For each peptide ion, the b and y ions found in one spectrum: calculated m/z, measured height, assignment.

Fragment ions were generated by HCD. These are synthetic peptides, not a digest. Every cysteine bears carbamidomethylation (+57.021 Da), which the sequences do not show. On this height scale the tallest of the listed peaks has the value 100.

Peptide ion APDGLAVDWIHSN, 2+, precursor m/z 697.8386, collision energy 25
- 133.061 4% [y1+]
- 169.097 19% [b2+]
- 220.093 12% [y2+]
- 284.124 26% [b3+]
- 341.146 21% [b4+]
- 357.152 68% [y3+]
- 454.230 73% [b5+]
- 470.236 14% [y4+]
- 525.267 53% [b6+]
- 588.296 69% [b11++]
- 613.794 2% [y11++]
- 624.335 37% [b7+]
- 631.812 51% [b12++]
- 656.315 31% [y5+]
- 662.320 100% [y12++]
- 739.362 25% [b8+]
- 771.342 62% [y6+]
- 870.410 57% [y7+]
- 925.441 9% [b9+]
- 941.448 87% [y8+]
- 1038.526 22% [b10+]
- 1054.532 10% [y9+]
- 1111.553 16% [y10+]
- 1175.584 6% [b11+]
- 1226.580 22% [y11+]

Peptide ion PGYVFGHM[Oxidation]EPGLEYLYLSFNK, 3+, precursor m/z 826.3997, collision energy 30
- 147.113 7% [y1+]
- 155.081 45% [b2+]
- 261.156 38% [y2+]
- 318.145 59% [b3+]
- 379.685 16% [b7++]
- 408.224 24% [y3+]
- 417.213 27% [b4+]
- 453.202 20% [b8++]
- 495.256 65% [y4+]
- 517.724 33% [b9++]
- 564.282 13% [b5+]
- 566.250 12% [b10++]
- 594.761 45% [b11++]
- 608.340 46% [y5+]
- 621.303 6% [b6+]
- 651.303 23% [b12++]
- 715.824 94% [b13++]
- 722.380 33% [y12++]
- 758.362 16% [b7+]
- 771.404 100% [y6+]
- 797.356 63% [b14++]
- 853.898 22% [b15++]
- 884.488 54% [y7+]
- 928.948 9% [y15++]
- 935.429 9% [b16++]
- 957.459 9% [y16++]
- 1030.993 18% [y17++]
- 1034.440 38% [b9+]
- 1047.551 56% [y8+]
- 1080.527 11% [y18++]
- 1162.059 7% [y19++]
- 1176.594 45% [y9+]
- 1188.514 10% [b11+]
- 1190.570 15% [y20++]
- 1289.678 7% [y10+]
- 1301.598 9% [b12+]
- 1346.699 11% [y11+]
- 1430.641 13% [b13+]
- 1443.752 28% [y12+]
- 1572.794 8% [y13+]

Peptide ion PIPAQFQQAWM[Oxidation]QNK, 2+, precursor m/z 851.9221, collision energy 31
- 147.113 8% [y1+]
- 211.144 22% [b2+]
- 261.156 8% [y2+]
- 308.197 1% [b3+]
- 389.214 2% [y3+]
- 536.250 11% [y4+]
- 662.809 3% [y10++]
- 698.327 2% [y11++]
- 722.329 13% [y5+]
- 746.854 100% [y12++]
- 793.366 11% [y6+]
- 803.396 6% [y13++]
- 921.425 11% [y7+]
- 981.515 2% [b9+]
- 1049.483 10% [y8+]
- 1196.552 16% [y9+]
- 1324.610 3% [y10+]
- 1395.647 5% [y11+]
- 1492.700 17% [y12+]

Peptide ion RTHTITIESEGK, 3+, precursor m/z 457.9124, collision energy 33
- 147.113 14% [y1+]
- 198.111 23% [b3++]
- 204.134 58% [y2+]
- 248.635 73% [b4++]
- 258.156 8% [b2+]
- 305.177 14% [b5++]
- 333.177 18% [y3+]
- 355.701 19% [b6++]
- 395.215 72% [b3+]
- 412.243 4% [b7++]
- 420.209 57% [y4+]
- 476.764 6% [b8++]
- 496.263 61% [b4+]
- 549.251 68% [y5+]
- 609.347 17% [b5+]
- 662.336 42% [y6+]
- 710.394 20% [b6+]
- 763.383 100% [y7+]
- 823.478 5% [b7+]
- 876.467 13% [y8+]
- 952.521 4% [b8+]

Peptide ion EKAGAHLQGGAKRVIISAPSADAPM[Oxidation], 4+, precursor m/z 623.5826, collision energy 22
- 166.053 4% [y1+]
- 258.145 1% [b2+]
- 263.106 100% [y2+]
- 329.182 1% [b3+]
- 334.143 5% [y3+]
- 354.195 1% [b7++]
- 418.225 1% [b8++]
- 449.170 1% [y4+]
- 457.241 1% [b5+]
- 520.207 1% [y5+]
- 543.990 1% [b16+++]
- 594.299 1% [b6+]
- 596.680 2% [b18+++]
- 629.030 1% [b19+++]
- 658.041 2% [b20+++]
- 681.720 3% [b21+++]
- 704.292 1% [y7+]
- 707.383 1% [b7+]
- 720.062 43% [b22+++]
- 743.741 56% [b23+++]
- 745.395 1% [y23+++]
- 758.939 1% [b15++]
- 776.092 1% [b24+++]
- 815.481 1% [b16++]
- 858.997 1% [b17++]
- 894.516 3% [b18++]
- 986.558 1% [b20++]
- 1022.077 1% [b21++]
- 1079.590 3% [b22++]
- 1115.109 1% [b23++]

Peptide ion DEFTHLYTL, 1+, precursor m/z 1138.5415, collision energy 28
- 493.193 6% [b4+]
- 630.252 69% [b5+]
- 646.356 20% [y5+]
- 743.336 100% [b6+]
- 906.399 66% [b7+]
- 1007.447 25% [b8+]

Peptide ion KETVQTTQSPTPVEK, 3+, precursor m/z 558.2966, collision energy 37
- 147.113 11% [y1+]
- 258.145 27% [b2+]
- 276.155 21% [y2+]
- 293.663 7% [b5++]
- 335.692 17% [y6++]
- 344.187 4% [b6++]
- 359.193 9% [b3+]
- 375.224 4% [y3+]
- 379.208 2% [y7++]
- 458.261 29% [b4+]
- 472.277 100% [y4+]
- 573.324 13% [y5+]
- 586.320 18% [b5+]
- 670.377 53% [y6+]
- 757.409 43% [y7+]
- 788.415 7% [b7+]
- 885.468 11% [y8+]
- 916.473 3% [b8+]
- 986.515 5% [y9+]

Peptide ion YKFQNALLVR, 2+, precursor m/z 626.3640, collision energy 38
- 175.119 29% [y1+]
- 274.187 8% [y2+]
- 292.166 22% [b2+]
- 387.271 11% [y3+]
- 439.234 14% [b3+]
- 500.355 11% [y4+]
- 544.832 11% [y9++]
- 567.293 1% [b4+]
- 571.393 15% [y5+]
- 685.436 33% [y6+]
- 752.373 1% [b6+]
- 813.494 42% [y7+]
- 865.457 1% [b7+]
- 960.562 100% [y8+]
- 978.541 1% [b8+]
- 1088.657 3% [y9+]